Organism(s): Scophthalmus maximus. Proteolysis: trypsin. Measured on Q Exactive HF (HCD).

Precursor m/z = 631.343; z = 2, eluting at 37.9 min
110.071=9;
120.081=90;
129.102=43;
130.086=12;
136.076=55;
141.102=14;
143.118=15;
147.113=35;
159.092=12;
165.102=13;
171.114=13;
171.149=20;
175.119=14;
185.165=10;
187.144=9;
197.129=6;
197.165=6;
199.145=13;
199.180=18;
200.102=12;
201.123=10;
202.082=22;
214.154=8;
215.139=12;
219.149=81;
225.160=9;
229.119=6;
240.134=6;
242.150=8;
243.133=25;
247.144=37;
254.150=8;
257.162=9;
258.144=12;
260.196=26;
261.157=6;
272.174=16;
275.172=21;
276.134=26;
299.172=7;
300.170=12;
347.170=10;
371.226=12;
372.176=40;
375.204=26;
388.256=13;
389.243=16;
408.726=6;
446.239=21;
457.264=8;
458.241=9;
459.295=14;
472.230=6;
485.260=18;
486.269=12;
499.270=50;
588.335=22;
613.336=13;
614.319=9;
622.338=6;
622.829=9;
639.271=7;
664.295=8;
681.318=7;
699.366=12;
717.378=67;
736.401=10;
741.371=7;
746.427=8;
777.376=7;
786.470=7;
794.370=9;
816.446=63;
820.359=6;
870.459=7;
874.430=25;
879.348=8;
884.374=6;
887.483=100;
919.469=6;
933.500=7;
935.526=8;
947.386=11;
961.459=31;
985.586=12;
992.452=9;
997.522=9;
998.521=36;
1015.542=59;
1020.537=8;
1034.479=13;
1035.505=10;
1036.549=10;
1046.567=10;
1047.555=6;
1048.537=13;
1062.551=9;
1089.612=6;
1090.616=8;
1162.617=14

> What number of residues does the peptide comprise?
Residue count: 11.

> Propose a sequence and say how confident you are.
VFQAVEEALQK
Est. probability: 99%

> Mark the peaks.
120.081 = F immonium; 129.102 = y1-H2O; 130.086 = y1-NH3; 143.118 = int(AV-CO); 147.113 = y1; 171.114 = int(AV); 200.102 = int(QA); 201.123 = int(VE-CO); 214.154 = int(LQ-CO); 219.149 = a2; 229.119 = int(VE); 242.150 = int(LQ); 247.144 = b2; 257.162 = y2-H2O; 258.144 = y2-NH3; 275.172 = y2; 276.134 = int(FQ); 299.172 = int(QAV); 347.170 = int(FQA); 371.226 = y3-NH3; 375.204 = b3; 388.256 = y3; 408.726 = y7²⁺; 446.239 = b4; 459.295 = y4; 499.270 = y9-H2O²⁺; 588.335 = y5; 622.338 = precursor-H2O²⁺; 622.829 = precursor-NH3²⁺; 699.366 = y6-H2O; 717.378 = y6; 816.446 = y7; 870.459 = y8-NH3; 874.430 = b8; 887.483 = y8; 997.522 = y9-H2O; 998.521 = y9-NH3; 1015.542 = y9; 1162.617 = y10

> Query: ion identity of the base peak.
m/z 887.483 is assigned as y8, that is, the last 8 residues (AVEEALQK), charge 1+.